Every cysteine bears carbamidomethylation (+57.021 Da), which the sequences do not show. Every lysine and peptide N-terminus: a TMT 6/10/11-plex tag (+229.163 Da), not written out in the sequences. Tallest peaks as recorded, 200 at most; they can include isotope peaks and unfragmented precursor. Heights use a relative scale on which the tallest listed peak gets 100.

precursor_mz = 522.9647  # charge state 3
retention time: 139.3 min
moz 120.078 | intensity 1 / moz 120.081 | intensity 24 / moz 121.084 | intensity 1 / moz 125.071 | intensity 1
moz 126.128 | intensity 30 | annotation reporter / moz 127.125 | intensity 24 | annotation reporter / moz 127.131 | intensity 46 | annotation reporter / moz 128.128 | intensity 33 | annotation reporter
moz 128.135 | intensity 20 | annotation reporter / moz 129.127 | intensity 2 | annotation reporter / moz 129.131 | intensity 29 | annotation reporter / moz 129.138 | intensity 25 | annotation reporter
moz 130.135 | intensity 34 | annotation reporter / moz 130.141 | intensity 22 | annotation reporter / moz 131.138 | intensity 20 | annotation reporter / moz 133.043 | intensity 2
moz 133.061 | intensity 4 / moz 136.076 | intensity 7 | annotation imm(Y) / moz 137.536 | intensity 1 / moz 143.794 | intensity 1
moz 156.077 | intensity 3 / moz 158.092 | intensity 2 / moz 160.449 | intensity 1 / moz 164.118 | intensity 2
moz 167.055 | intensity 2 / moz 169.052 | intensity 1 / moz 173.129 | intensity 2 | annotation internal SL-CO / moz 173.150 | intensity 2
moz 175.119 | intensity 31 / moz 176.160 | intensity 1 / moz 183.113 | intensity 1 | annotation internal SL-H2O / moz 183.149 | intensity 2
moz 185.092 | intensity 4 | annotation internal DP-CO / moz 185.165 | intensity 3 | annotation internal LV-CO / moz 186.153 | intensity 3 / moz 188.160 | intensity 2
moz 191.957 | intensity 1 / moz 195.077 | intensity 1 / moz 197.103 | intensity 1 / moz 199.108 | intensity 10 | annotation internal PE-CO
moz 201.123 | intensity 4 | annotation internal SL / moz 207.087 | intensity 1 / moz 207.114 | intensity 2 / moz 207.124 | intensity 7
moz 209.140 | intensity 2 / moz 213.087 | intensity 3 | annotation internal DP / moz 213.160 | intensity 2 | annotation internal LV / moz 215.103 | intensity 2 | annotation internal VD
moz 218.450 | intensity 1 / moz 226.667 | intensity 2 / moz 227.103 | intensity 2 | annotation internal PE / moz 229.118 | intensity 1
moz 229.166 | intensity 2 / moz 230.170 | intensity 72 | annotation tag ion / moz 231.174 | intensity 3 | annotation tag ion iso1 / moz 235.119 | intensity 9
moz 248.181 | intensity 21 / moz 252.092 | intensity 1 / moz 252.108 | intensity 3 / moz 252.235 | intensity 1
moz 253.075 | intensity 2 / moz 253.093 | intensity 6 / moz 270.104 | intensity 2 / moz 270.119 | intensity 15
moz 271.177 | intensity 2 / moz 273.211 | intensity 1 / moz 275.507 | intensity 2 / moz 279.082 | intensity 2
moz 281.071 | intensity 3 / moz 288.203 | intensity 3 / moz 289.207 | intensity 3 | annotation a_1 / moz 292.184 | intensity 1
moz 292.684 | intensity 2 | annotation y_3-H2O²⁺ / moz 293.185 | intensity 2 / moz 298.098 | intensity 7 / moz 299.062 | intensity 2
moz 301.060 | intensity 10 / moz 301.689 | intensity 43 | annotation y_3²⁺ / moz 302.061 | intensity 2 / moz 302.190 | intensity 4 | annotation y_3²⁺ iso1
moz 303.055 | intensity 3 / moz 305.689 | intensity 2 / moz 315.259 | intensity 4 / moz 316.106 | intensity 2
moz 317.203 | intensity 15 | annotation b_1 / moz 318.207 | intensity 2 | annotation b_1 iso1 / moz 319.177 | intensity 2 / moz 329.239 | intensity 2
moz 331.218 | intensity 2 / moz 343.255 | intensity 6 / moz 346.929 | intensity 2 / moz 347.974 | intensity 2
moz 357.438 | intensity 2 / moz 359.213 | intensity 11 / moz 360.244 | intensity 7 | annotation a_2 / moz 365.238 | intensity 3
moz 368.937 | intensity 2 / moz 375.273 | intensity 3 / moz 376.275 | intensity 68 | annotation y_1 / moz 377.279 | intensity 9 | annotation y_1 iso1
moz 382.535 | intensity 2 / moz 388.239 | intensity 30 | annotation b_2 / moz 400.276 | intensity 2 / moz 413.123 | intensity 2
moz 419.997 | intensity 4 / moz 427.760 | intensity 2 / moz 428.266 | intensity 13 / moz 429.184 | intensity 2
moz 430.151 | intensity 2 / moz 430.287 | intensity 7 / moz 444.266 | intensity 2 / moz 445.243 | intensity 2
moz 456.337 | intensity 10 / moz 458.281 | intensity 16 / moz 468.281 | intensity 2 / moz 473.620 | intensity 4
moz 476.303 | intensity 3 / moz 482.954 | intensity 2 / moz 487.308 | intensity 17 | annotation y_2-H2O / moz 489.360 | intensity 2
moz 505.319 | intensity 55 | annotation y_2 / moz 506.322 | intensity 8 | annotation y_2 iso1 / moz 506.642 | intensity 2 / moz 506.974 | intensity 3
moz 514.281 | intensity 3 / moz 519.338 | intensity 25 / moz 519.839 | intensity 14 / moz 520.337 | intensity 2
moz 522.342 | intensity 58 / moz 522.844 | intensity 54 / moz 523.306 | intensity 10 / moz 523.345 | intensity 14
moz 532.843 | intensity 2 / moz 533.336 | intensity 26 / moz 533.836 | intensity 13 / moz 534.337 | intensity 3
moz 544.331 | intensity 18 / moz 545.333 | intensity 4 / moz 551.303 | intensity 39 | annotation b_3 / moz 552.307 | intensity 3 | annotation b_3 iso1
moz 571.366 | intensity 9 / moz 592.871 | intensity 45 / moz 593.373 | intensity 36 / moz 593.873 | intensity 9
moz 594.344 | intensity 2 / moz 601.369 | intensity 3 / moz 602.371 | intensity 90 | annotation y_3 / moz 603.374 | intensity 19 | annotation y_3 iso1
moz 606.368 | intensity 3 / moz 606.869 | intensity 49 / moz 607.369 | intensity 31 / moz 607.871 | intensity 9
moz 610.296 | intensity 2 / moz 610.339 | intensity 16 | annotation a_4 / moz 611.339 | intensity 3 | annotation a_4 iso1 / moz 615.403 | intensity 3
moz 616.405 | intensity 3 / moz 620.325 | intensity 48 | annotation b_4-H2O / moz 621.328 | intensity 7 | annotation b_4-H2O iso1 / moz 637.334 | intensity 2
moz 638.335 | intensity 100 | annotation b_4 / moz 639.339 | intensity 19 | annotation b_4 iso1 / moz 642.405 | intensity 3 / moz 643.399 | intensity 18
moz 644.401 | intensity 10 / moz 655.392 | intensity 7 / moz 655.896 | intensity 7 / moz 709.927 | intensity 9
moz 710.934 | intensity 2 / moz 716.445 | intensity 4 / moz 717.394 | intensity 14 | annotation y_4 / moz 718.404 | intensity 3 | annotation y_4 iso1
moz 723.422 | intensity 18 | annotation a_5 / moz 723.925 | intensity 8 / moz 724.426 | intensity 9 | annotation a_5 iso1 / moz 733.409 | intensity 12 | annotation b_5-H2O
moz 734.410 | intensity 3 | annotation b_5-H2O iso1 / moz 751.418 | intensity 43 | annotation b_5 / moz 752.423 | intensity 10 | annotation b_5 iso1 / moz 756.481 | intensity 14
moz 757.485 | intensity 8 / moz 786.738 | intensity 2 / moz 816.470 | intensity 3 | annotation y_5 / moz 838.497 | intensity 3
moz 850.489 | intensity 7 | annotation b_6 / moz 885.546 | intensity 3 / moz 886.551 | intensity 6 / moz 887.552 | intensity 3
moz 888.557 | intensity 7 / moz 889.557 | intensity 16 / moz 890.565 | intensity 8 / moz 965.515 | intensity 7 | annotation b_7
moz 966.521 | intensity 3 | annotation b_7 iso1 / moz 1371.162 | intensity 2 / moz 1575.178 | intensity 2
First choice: SAYSLVDPEK [secure]
Calculated mass: 1565.8707 Da; Error: +1.0 ppm; Share of listed intensity explained: 55%; Backbone bonds with an ion: 9 of 9; Neutral mass: 1565.872 Da; Cleavage: one end was not made by the enzyme; Order not shown by the fragments: none

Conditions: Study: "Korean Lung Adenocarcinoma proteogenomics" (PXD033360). Organism: Homo sapiens. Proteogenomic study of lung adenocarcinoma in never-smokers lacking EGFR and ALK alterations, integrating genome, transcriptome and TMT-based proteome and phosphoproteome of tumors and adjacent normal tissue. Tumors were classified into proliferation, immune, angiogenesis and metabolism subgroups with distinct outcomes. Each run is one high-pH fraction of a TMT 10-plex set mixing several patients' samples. Experimental condition: material: lung tissue; clinical group: never-smoker lung adenocarcinoma without EGFR or ALK alteration; extract: tryptic peptides, high-pH reversed-phase fraction, global proteome; fraction: 17. Cleaved with trypsin. Instrument: Q Exactive, HCD.